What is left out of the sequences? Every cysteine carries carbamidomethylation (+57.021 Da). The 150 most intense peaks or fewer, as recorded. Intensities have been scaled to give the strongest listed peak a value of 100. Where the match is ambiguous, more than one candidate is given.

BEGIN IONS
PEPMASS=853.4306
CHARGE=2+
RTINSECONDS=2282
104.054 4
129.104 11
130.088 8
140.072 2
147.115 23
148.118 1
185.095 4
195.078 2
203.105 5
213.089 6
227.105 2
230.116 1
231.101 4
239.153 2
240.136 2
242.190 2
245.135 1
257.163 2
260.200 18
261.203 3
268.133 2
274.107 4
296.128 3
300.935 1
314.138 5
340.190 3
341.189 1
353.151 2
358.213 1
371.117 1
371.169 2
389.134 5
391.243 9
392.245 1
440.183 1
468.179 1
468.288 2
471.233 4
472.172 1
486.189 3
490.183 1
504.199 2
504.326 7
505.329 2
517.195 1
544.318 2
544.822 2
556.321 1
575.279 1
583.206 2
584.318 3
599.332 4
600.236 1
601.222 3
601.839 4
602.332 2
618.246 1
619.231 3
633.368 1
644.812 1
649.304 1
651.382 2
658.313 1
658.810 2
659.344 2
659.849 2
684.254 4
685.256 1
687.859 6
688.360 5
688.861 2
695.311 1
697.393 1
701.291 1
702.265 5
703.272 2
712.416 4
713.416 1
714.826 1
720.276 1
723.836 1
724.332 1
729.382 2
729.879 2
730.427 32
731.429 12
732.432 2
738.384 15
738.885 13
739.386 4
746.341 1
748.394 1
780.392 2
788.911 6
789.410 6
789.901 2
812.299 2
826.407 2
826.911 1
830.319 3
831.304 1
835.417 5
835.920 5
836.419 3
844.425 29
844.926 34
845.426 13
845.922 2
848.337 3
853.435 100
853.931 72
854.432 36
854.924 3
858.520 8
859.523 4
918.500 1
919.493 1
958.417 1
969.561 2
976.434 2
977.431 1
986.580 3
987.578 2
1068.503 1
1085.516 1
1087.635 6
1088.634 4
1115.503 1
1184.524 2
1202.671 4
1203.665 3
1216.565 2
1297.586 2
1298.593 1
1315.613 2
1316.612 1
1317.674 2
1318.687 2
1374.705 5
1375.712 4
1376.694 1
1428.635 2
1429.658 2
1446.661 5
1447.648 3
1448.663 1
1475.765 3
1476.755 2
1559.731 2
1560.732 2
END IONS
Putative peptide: ETTGDDTQKPELMIK
Probability: 99%
Mods: none; Monoisotopic mass: 1704.8240 Da; Precursor mass error: +13.3 ppm; Explained intensity: 88%; Bonds covered: 14 of 14; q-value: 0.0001; Source protein: DUF1456 family protein (RAK27_14875, A0AAW9K6V1); Species: Carnobacterium maltaromaticum; Neutral mass: 1704.847 Da; Order not fixed by the main ion series: none
Annotated peaks: 104.05 immonium M | 129.10 y1-18 | 130.09 y1-17 | 147.12 y1 | 148.12 y1 M+1 | 203.11 a2 | 213.09 b2-18 | 227.11 PE internal | 230.12 TQ internal | 231.10 b2 | 242.19 y2-18 | 245.14 LM internal | 257.16 QK internal | 260.20 y2 | 261.20 y2 M+1 | 274.11 TGD internal | 314.14 b3-18 | 340.19 PEL internal | 358.21 TQK internal | 389.13 TGDD internal | 391.24 y3 | 392.25 y3 M+1 | 468.29 KPEL internal | 471.23 PELM internal | 486.19 b5-18 | 504.20 b5 | 504.33 y4 | 505.33 y4 M+1 | 544.32 y9^2 | 544.82 y9^2 M+1 | 584.32 PELMI internal | 601.22 b6-18 | 601.84 y10^2 | 619.23 b6 | 633.37 y5 | 649.30 b12-18^2 | 658.31 b12^2 | 658.81 b12^2 M+1 | 659.34 y11^2 | 659.85 y11^2 M+1 | 687.86 y12^2 | 688.36 y12^2 M+1 | 688.86 y12^2 M+2 | 702.27 b7-18 | 703.27 b7-18 M+1 | 712.42 y6-18 | 713.42 y6-18 M+1 | 714.83 b13-18^2 | 720.28 b7 | 723.84 b13^2 | 724.33 b13^2 M+1 | 729.38 y13-18^2 | 729.88 y13-18^2 M+1 | 730.43 y6 | 731.43 y6 M+1 | 732.43 y6 M+2 | 738.38 y13^2 | 738.89 y13^2 M+1 | 739.39 y13^2 M+2 | 780.39 y14-17^2 | 788.91 y14^2 | 789.41 y14^2 M+1 | 830.32 b8-18 | 831.30 b8-17 | 844.43 parent-18^2 | 844.93 parent-17^2 | 845.43 parent-17^2 M+1 | 845.92 parent-17^2 M+2 | 848.34 b8 | 853.44 parent^2 | 853.93 parent^2 M+1 | 854.43 parent^2 M+2 | 858.52 y7 | 859.52 y7 M+1 | 958.42 b9-18 | 969.56 y8-17 | 976.43 b9 | 977.43 b9 M+1 | 986.58 y8 | 987.58 y8 M+1 | 1087.64 y9 | 1088.63 y9 M+1 | 1184.52 b11-18 | 1202.67 y10 | 1203.67 y10 M+1 | 1297.59 b12-18 | 1298.59 b12-18 M+1 | 1315.61 b12 | 1316.61 b12 M+1 | 1317.67 y11 | 1318.69 y11 M+1 | 1374.71 y12 | 1375.71 y12 M+1 | 1428.64 b13-18 | 1429.66 b13-17 | 1446.66 b13 | 1475.77 y13 | 1476.76 y13 M+1 | 1559.73 b14 | 1560.73 b14 M+1

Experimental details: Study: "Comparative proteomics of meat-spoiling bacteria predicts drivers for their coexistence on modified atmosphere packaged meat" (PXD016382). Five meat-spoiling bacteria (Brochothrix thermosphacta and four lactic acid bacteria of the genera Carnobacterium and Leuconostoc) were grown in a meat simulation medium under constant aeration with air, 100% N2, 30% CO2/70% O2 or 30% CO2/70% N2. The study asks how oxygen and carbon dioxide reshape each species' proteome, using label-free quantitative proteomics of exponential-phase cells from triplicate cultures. Sample conditions: material: bacterial cells; medium: meat simulation medium; time: exponential growth phase. The proteins underwent trypsin digestion. The instrument was Q Exactive HF-X, and the fragmentation method was HCD.